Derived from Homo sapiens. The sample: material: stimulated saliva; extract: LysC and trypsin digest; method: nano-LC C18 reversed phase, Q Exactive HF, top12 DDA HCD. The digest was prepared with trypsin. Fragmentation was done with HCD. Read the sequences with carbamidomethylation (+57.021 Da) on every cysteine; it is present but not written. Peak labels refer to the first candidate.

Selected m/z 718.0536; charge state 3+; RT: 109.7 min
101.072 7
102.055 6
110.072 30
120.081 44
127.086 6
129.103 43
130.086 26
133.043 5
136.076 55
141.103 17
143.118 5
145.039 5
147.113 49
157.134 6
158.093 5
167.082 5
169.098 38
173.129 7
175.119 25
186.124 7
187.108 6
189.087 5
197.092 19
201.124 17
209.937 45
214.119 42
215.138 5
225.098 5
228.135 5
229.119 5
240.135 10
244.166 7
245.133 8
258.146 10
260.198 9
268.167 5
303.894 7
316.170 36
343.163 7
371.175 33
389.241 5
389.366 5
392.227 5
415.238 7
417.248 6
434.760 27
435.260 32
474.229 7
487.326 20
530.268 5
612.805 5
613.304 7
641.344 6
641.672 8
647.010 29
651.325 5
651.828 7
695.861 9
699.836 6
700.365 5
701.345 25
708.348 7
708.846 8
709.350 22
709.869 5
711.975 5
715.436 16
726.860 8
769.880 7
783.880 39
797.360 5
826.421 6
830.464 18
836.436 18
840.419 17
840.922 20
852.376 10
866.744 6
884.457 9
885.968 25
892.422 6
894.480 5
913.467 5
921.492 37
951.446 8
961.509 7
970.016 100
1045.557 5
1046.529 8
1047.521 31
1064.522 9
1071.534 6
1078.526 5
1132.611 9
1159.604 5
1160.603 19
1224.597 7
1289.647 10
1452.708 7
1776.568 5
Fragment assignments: 147.113 y1 +K, 260.198 y2 +I, 487.326 y4 +NL, 244.166 y4^2, 715.436 y6 +LD, 830.464 y7 +D, 1045.557 y9 +SQ, 836.436 y14^2, 885.968 y15^2 +V, 921.492 y16^2 +A, 970.016 y17^2 +P, 647.010 y17^3, 214.119 b2 +VN, 129.103 y1-18, 130.086 y1-17, 197.092 b2-17, 186.124 a2, 268.167 internal-PAV, 343.163 internal-LDN, 101.072 imm Q
Peptide call: VNPAVIRNNQ(deam)SQDLDNLIK
Chance of being right: 0.45
Other candidates: VNPAVIRNN(deam)QSQDLDNLIK - 0.20; VNPAVIRNNQSQ(deam)DLDNLIK - 0.15; VNPAVIRN(deam)NQSQDLDNLIK - 0.15
Localization is not certain.
Protein: Sciellin (SCEL, O95171)
Organism: Homo sapiens